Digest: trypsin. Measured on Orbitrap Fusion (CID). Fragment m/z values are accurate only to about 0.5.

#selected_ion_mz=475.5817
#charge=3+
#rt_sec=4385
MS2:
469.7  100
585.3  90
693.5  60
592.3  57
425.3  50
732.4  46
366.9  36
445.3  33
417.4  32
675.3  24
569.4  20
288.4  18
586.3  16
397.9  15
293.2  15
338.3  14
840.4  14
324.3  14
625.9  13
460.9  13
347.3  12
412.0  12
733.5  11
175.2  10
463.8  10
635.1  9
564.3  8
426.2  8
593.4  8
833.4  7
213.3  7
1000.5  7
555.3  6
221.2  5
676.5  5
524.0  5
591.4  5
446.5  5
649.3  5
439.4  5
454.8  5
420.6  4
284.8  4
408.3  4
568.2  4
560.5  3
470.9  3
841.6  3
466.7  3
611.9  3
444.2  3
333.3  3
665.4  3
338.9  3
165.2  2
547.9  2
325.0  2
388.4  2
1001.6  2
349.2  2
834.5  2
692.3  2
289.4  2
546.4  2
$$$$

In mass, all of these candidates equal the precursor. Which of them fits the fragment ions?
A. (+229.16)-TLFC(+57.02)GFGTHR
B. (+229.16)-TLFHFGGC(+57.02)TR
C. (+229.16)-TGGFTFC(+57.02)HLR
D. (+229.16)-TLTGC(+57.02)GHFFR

Answer: C

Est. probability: 99%
Fragment ions:
y1: 175.2
y3^2+: 213.3
y2: 288.4
y4^2+: 293.2
b5-18^2+: 338.3
b5^2+: 347.3
y5^2+: 366.9
b2: 388.4
b6-18^2+: 412.0
y6^2+: 417.4
y3: 425.3
y3 iso1: 426.2
b3: 445.3
b3 iso1: 446.5
prec-18^3+: 469.7
y9^2+: 547.9
a4: 564.3
b8^2+: 569.4
y4: 585.3
y4 iso1: 586.3
b4: 592.3
b4 iso1: 593.4
b9^2+: 625.9
b5-18: 675.3
b5-18 iso1: 676.5
b5: 693.5
y5: 732.4
y5 iso1: 733.5
y6: 833.4
y6 iso1: 834.5
b6: 840.4
b7: 1000.5
b7 iso1: 1001.6